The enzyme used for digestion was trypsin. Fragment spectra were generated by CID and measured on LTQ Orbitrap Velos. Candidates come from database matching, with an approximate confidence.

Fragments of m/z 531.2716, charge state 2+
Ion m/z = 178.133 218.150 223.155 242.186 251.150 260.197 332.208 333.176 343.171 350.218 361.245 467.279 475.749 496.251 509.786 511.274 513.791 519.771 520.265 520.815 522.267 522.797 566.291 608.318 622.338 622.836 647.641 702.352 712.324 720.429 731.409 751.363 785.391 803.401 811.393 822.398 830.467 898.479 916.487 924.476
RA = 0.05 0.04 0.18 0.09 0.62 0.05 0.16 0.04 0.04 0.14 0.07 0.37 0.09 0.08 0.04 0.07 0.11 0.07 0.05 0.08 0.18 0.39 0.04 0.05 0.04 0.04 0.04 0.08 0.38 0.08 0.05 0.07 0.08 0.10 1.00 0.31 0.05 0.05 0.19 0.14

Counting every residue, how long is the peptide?
Length: 9 residues.

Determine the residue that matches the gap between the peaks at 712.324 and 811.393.
The spacing comes out at 99.069. That corresponds to valine (V), residue mass 99.068.

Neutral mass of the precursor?
1060.529 Da, found by subtracting 1.00728 from the m/z and multiplying the difference by 2.

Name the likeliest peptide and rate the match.
HLVSESFSR (prob. 99%)

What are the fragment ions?
223.155 is a2+ | 251.150 is b2+ | 332.208 is b3-H2O+ | 350.218 is b3+ | 496.251 is y4+ | 522.267 is parent-H2O++ | 566.291 is b5+ | 712.324 is y6+ | 811.393 is y7+ | 924.476 is y8+